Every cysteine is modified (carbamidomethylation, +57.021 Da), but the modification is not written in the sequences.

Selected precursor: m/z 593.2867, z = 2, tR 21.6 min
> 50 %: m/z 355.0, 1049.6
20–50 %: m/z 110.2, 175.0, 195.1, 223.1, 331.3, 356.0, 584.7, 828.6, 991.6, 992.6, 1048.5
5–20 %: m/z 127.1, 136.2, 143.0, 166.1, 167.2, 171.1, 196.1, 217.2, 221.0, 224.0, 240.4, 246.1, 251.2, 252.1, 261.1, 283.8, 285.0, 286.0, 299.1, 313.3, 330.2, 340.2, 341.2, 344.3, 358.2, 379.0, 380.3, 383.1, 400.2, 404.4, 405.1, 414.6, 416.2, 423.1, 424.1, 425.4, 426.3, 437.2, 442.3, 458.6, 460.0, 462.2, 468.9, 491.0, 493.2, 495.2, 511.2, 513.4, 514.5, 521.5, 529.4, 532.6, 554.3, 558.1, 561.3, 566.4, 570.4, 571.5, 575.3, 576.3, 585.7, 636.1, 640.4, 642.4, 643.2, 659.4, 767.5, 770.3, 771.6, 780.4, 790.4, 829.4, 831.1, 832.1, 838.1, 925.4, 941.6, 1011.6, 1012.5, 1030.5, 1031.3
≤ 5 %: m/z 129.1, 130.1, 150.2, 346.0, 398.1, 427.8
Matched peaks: y1 +R at 175.0, y4 +PGI at 442.3, y5 +A at 513.4, y6 +E at 642.4, y8 +GE at 828.6, y9 +Y at 991.6, y10 +G at 1048.5, b2 +HG at 195.1, b3 +Y at 358.2, b10 at 1011.6, y10-18 at 1030.5, b3-18 at 340.2, a2 at 167.2, a3 at 330.2, precursor-18^2 at 584.7, immonium Y at 136.2, y8 iso1 at 829.4
Peptide candidates:
- HGYGEEAPGIR, probability 0.99
Elemental formula: C51H76N16O17
Matched intensity: 25%
Cleavages seen: 7 of 10
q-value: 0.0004

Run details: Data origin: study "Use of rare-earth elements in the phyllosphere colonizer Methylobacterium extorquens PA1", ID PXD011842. Sample species: Methylorubrum extorquens PA1. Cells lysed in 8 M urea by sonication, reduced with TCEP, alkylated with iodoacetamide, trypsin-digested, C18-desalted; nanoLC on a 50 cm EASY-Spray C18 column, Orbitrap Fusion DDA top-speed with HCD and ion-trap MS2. Sample details: strain: PA1; material: bacterial cells. Protein cleavage by trypsin. Fragmentation was carried out by HCD, with Orbitrap Fusion as the instrument. Expect fragment mass errors of up to 0.5 m/z.